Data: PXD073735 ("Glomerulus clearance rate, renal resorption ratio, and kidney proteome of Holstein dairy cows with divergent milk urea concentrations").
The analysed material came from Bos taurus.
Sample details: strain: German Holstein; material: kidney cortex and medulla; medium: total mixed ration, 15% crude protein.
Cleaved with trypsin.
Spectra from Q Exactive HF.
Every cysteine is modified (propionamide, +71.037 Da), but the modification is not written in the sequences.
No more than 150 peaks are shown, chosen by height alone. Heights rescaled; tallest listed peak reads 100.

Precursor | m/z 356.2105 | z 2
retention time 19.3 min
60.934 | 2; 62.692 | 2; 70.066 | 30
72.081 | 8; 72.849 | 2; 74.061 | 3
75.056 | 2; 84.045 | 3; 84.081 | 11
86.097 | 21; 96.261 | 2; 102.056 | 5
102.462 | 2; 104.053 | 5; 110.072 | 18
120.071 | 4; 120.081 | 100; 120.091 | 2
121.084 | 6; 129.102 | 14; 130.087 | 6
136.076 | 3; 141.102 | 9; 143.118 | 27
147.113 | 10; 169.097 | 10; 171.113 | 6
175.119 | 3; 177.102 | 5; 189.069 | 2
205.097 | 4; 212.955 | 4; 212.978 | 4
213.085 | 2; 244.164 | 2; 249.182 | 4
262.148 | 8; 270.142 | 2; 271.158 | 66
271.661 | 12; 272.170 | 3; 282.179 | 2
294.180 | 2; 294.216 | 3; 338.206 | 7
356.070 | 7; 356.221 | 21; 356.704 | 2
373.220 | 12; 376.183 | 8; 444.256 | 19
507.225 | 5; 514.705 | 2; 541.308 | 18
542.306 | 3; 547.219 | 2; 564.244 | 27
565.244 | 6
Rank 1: GIPATPR
Conf.: almost certain
Calculated mass: 710.4075 Da; Share of listed intensity explained: 43%; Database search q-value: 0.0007; Order not fixed by the main ion series: G1-I2
Assignments: 271.158 is y5++; 70.066 is immonium P; 143.118 is a2+; 86.097 is immonium L/I; 444.256 is y4+; 541.308 is y5+; 373.220 is y3+; 271.661 is y5++ isotope; 169.097 is int PA; 141.102 is int PA-CO; 171.113 is b2+; 175.119 is y1+; 272.170 is y2+; 74.061 is immonium T; 542.306 is y5+ isotope; 282.179 is int IPA; 270.142 is int PAT